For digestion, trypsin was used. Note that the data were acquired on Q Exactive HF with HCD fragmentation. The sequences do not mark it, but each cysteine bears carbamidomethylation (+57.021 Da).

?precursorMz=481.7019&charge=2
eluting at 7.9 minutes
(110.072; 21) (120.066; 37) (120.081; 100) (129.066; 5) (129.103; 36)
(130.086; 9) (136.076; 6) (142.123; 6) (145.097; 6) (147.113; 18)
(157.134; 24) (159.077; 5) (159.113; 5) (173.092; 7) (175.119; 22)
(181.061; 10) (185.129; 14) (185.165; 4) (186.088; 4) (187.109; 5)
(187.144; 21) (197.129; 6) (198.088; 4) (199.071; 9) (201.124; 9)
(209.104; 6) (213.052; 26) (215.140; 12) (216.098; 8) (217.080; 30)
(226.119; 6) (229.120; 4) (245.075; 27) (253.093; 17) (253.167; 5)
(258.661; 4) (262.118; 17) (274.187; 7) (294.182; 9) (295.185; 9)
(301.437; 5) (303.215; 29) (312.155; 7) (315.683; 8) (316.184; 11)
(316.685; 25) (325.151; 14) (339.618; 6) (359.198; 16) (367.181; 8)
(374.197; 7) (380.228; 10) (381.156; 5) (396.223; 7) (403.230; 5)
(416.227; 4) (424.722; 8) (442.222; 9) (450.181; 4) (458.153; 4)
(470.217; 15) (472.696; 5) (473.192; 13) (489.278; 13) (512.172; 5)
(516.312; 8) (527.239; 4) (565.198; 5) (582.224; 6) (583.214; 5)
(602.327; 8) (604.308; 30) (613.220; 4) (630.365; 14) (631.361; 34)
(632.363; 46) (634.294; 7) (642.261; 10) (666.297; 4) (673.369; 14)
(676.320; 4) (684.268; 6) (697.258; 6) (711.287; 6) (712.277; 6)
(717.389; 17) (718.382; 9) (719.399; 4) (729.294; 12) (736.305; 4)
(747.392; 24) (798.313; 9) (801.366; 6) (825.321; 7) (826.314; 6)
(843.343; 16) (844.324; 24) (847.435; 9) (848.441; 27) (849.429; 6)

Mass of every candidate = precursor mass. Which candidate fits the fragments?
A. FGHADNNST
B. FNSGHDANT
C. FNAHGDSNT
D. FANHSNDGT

Answer: C (FNAHGDSNT). The matched b and y ions number 3 for A, 4 for B, 7 for C and 3 for D.

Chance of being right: 98%
Identified fragments: 120.066 [y1]; 262.118 [b2]; 470.217 [b4]; 527.239 [b5]; 642.261 [b6]; 729.294 [b7]; 843.343 [b8]; 216.098 [y2-H2O]; 217.080 [y2-NH3]; 613.220 [y6-NH3]; 684.268 [y7-NH3]; 798.313 [y8-NH3]; 711.287 [b7-H2O]; 712.277 [b7-NH3]; 825.321 [b8-H2O]; 826.314 [b8-NH3]; 442.222 [a4]; 472.696 [p-H2O^2]; 473.192 [p-NH3^2]; 381.156 [int AHGD]; 110.072 [Imm-H]; 120.081 [Imm-F]